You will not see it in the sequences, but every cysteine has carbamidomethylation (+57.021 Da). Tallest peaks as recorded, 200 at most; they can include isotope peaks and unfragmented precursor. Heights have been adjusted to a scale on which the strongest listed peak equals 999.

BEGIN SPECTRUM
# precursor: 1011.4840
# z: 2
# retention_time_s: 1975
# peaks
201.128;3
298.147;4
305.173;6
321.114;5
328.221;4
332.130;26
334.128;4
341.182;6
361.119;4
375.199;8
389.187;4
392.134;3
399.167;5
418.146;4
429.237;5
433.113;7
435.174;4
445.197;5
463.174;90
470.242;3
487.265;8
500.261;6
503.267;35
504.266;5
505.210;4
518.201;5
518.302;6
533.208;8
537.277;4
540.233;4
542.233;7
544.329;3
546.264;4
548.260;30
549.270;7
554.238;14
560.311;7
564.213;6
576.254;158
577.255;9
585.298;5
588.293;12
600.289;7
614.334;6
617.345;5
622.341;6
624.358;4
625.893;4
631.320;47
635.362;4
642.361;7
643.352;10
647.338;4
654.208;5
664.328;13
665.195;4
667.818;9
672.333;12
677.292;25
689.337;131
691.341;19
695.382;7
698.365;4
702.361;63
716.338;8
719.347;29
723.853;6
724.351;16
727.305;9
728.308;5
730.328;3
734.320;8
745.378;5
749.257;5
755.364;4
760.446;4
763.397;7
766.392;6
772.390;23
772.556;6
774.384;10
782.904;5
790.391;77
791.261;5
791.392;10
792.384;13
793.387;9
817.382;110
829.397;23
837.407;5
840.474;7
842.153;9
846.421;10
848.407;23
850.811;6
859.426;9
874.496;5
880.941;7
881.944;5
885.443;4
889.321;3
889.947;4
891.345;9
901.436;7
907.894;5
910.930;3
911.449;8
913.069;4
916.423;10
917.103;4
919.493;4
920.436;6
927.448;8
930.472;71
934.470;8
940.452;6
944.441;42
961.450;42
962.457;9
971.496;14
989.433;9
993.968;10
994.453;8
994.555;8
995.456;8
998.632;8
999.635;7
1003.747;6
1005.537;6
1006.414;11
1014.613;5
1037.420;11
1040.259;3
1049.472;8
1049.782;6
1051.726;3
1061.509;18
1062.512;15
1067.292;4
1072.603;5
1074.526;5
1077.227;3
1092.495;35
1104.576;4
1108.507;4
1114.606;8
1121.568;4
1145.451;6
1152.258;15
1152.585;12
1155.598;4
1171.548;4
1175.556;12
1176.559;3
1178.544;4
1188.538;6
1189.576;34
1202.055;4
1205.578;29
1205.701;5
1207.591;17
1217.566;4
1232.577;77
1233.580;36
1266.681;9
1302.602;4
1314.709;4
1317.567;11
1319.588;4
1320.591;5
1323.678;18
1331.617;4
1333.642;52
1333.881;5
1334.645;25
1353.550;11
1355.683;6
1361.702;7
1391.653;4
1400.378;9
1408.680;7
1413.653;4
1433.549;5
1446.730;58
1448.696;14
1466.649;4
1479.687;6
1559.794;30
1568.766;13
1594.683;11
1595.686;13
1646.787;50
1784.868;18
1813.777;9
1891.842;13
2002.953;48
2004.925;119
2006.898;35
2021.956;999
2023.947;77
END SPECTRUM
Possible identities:
1) AMEMILTGNMIDAQQAER (prob. 0.99)
Modifications: none; Monoisotopic mass: 2020.9380 Da; Mass error: +7.6 ppm; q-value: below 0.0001
Peak labels:
2021.956,p
576.254,b5
689.337,b6
817.382,y7
463.174,b4
790.391,b7
1232.577,y11
930.472,y8
702.361,y6
1446.730,y13
1333.642,y12
631.320,y5
961.450,b9
944.441,b9-NH3
1233.580,y11 isotope
503.267,y4
1092.495,b10
548.260,a5
1559.794,y14
1205.578,b11
332.130,b3
1334.645,y12 isotope
829.397,b8-H2O
772.390,b7-H2O
1061.509,y9
1062.512,y9 isotope
1175.556,y10
791.392,b7 isotope
962.457,b9 isotope
577.255,b5 isotope
487.265,int. EMIL
375.199,y3
901.436,y16-H2O²⁺
723.853,y13²⁺
1188.538,b11-NH3
504.266,y4 isotope
837.407,y15-NH3²⁺
1320.591,b12
1391.653,b13
1302.602,b12-H2O
435.174,a4
392.134,int. MEM
1176.559,y10 isotope

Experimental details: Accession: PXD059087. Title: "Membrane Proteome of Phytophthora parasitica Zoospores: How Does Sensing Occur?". Biological source: Phytophthora nicotianae. The study asks which membrane proteins of Phytophthora parasitica zoospores could mediate environmental sensing, and whether they are polarized between flagella and cell body. Flagella and cell bodies were separated by vortexing, enriched for membrane proteins, gel-fractionated into bands and analysed by label-free LC-MS/MS in four biological replicates per fraction. The sample: material: zoospore flagella membrane fraction; time: zoospore stage; medium: V8 liquid medium, then 2% water agar for 7 days, zoospores released in water; extract: membrane-enriched (Mem-PER), SDS-PAGE gel band in-gel tryptic digest. For digestion, trypsin was used. Mass spectrometer: timsTOF Pro.